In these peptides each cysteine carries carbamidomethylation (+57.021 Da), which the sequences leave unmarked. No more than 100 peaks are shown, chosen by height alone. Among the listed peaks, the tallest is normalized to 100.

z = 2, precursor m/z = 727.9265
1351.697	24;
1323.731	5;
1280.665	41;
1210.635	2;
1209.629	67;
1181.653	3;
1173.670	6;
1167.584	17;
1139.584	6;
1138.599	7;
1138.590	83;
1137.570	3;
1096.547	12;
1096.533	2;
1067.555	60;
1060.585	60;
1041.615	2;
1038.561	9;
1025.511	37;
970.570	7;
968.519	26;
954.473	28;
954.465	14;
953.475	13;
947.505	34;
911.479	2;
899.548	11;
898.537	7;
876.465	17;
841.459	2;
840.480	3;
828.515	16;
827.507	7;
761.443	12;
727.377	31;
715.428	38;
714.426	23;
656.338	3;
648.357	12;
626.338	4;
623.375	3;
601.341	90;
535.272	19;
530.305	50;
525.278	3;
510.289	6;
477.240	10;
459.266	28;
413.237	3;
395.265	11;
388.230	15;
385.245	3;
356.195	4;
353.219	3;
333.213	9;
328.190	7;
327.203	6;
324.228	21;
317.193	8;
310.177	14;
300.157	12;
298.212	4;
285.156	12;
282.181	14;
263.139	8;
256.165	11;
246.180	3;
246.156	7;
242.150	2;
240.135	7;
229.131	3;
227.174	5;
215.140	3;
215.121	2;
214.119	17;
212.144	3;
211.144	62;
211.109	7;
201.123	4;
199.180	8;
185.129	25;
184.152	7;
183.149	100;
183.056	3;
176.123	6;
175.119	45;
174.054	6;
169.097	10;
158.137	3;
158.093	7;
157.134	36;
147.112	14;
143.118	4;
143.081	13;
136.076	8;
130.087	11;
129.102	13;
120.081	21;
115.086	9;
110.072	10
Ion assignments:
ion	m/z
y1 +K	147.112
y2 +V	246.180
y3 +S	333.213
y5 +SD	535.272
y6 +L	648.357
y7 +I	761.443
y8 +D	876.465
y9 +A	947.505
y10 +L	1060.585
y11 +I	1173.670
b2 +AI	185.129
b3 +P	282.181
b4 +I	395.265
y1-H2O	129.102
y1-NH3	130.087
a2	157.134
a2 13C	158.137
Best candidate: AIPILADILSDSVK
Reliability: 0.99
Modified residues: none; Cleavages seen: 11 of 13; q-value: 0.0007; Measured neutral mass: 1453.838 Da; Stretches of unproven order: A1-I2, S10-D11

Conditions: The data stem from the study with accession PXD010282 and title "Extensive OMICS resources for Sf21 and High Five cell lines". Species in the dataset: Spodoptera frugiperda and Trichoplusia ni. Recorded for this sample: strain: Sf21; material: cells; extract: tryptic peptides, high pH reversed-phase prefractionated; method: MaxQuant Andromeda peak list, HCD FTMS. Enzyme: trypsin. Note that fragments of known charge are reported as if singly charged.